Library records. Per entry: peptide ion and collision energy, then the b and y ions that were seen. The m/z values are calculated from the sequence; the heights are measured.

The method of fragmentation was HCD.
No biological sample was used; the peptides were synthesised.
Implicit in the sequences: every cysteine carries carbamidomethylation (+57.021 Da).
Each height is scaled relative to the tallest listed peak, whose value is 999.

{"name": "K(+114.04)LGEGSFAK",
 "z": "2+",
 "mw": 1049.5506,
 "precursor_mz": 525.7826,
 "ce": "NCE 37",
 "MZ": [147.113,218.150,356.229,365.218,413.251,452.250,509.272,542.293,599.315,638.314,686.347,695.336,808.420,833.415],
 "rel_int": [190,230,70,140,20,60,210,10,10,60,40,999,390,30],
 "label": ["y1","y2","b2","y3","b3","y4","y5","b4","b5","y6","b6","y7","y8","b7"]}

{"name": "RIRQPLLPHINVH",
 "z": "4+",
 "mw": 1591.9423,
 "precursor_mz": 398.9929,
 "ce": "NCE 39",
 "MZ": [156.077,213.650,255.145,270.192,277.680,310.169,326.206,358.696,369.188,371.233,382.748,426.294,439.290,482.272,487.817,520.306,556.346,619.331,651.405,716.384,764.489,877.573,974.626],
 "rel_int": [999,70,110,40,370,50,160,30,110,40,669,110,649,80,220,20,190,30,20,20,50,20,10],
 "label": ["y1","b3++","y2","b2","b4++","y5++","b5++","y6++","y3","b9+++","b6++","b3","b7++","y4","b8++","y9++","b9++","y5","b5","y6","b6","b7","b8"]}

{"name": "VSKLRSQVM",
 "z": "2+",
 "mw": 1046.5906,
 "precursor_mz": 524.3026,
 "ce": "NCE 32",
 "MZ": [150.058,187.108,249.127,315.203,400.243,428.287,431.252,449.777,474.768,620.318,671.420,733.403,799.478,861.497,898.547,948.530],
 "rel_int": [420,250,240,50,699,100,619,509,999,340,30,949,799,619,270,689],
 "label": ["y1","b2","y2","b3","b7++","b4","y7++","b8++","y8++","y5","b6","y6","b7","y7","b8","y8"]}

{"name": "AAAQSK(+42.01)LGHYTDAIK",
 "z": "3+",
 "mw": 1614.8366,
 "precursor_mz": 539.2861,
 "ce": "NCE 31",
 "MZ": [143.081,147.113,214.119,260.197,331.234,342.177,424.219,446.261,452.730,509.272,547.309,594.325,637.841,701.870,710.372,737.388,772.907,847.431,904.452,1017.536,1187.642,1274.674,1285.617],
 "rel_int": [500,240,80,70,150,10,40,40,80,130,90,190,999,250,160,699,130,90,330,220,40,120,20],
 "label": ["b2","y1","b3","y2","y3","b4","y7++","y4","y8++","y9++","y5","y10++","y11++","y12++","y6","y13++","y14++","y7","y8","y9","y10","y11","b12"]}

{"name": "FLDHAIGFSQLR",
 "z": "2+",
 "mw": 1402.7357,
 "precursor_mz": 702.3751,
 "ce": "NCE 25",
 "MZ": [175.119,261.160,288.203,376.187,416.262,503.294,513.246,514.785,572.299,584.283,628.841,650.362,697.367,707.383,754.388,820.468,891.505,901.457,988.489,1028.564,1116.547,1143.591,1229.631],
 "rel_int": [90,50,20,50,30,110,270,679,719,569,160,120,470,999,80,699,589,80,20,110,20,150,60],
 "label": ["y1","b2","y2","b3","y3","y4","b4","y9++","y10++","b5","y11++","y5","b6","y6","b7","y7","y8","b8","b9","y9","b10","y10","b11"]}

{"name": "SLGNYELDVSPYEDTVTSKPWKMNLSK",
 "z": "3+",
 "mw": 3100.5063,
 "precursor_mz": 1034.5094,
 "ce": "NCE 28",
 "MZ": [201.123,234.145,258.145,372.188,461.272,535.251,592.312,664.294,720.407,817.932,882.453,892.405,1003.539,1012.512,1056.027,1105.562,1131.634,1163.075,1218.666,1219.617,1284.139,1319.714,1365.670,1422.692,1451.202,1519.830],
 "rel_int": [300,67,67,133,67,133,133,100,67,133,67,100,633,999,966,400,133,366,133,633,366,233,133,100,67,100],
 "label": ["b2","y2","b3","b4","y4","b5","y5","b6","y6","y14++","y15++","b8","y8","y17++","y18++","y19++","y9","y20++","y10","y21++","y22++","y11","y23++","y24++","y25++","y13"]}

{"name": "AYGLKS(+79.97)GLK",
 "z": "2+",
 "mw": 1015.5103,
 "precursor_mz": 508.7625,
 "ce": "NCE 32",
 "MZ": [147.113,235.108,260.197,292.129,317.218,391.712,405.213,473.244,484.217,533.308,612.312,725.396,782.417],
 "rel_int": [999,879,150,799,250,370,190,310,100,80,120,70,859],
 "label": ["y1","b2","y2","b3","y3","y7++","b4","y8++","y4","b5","y5","y6","y7"]}